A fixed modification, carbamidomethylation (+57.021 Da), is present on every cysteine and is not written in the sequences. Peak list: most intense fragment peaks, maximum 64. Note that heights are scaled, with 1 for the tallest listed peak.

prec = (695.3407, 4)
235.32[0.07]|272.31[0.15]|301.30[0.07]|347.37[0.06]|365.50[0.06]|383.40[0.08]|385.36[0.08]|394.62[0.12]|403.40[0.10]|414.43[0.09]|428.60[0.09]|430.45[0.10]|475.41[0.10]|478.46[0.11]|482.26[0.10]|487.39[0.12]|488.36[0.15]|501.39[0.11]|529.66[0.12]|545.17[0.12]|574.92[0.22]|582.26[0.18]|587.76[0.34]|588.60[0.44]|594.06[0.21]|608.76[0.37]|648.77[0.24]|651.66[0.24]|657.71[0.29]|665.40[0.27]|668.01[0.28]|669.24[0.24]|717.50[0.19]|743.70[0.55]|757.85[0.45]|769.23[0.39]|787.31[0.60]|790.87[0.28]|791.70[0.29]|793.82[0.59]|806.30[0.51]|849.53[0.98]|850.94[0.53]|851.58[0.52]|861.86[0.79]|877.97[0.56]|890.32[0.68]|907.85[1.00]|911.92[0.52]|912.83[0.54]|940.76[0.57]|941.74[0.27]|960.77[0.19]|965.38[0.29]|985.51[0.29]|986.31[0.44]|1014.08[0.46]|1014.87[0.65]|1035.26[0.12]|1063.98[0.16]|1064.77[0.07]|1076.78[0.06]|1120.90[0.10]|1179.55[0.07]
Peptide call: unassigned
Neutral mass: 2777.334 Da

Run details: Taxonomy: Homo sapiens. Sample conditions: strain: MDA-MB-231; material: cells; extract: avidin pulldown of biotinylated proteins. Digest: trypsin. The measurements were made on LTQ Orbitrap Velos. Fragment masses are of low resolution, good to about 0.5 m/z.